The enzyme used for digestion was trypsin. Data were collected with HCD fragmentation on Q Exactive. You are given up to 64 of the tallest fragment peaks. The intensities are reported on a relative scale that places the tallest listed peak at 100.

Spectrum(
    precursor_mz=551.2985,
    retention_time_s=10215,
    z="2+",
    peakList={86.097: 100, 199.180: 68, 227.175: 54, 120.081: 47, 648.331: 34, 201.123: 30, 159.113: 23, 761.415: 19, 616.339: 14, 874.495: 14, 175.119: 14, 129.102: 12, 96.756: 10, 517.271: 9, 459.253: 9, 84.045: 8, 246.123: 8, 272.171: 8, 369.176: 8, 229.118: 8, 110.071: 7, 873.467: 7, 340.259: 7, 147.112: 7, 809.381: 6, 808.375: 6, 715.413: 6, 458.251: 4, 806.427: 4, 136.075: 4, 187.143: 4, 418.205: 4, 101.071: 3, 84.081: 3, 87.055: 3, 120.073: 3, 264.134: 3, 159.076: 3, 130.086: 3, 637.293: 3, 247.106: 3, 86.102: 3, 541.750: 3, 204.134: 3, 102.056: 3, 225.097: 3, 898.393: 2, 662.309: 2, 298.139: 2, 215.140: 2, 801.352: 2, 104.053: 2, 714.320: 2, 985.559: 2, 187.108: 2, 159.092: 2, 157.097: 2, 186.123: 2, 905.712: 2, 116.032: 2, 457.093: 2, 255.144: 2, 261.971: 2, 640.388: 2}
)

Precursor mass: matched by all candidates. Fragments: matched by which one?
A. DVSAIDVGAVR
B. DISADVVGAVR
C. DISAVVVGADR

DISAVVVGADR, listed as C. The counts of b and y ions that match are 2 for A, 4 for B and 7 for C.

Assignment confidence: 98%
Fragment matches:
86.097 → imm(L/I)
175.119 → y1
201.123 → a2
229.118 → b2
298.139 → b3-H2O
369.176 → b4-H2O
418.205 → y4
517.271 → y5
616.339 → y6
715.413 → y7
873.467 → y9
Further peaks fit a co-eluting peptide: LLIIGNSSVGK, charge 2, m/z 550.84; its peaks: y1 147.112, y2 204.134, b2 227.175, b3 340.259, y7 648.331, y8 761.415, y9 874.495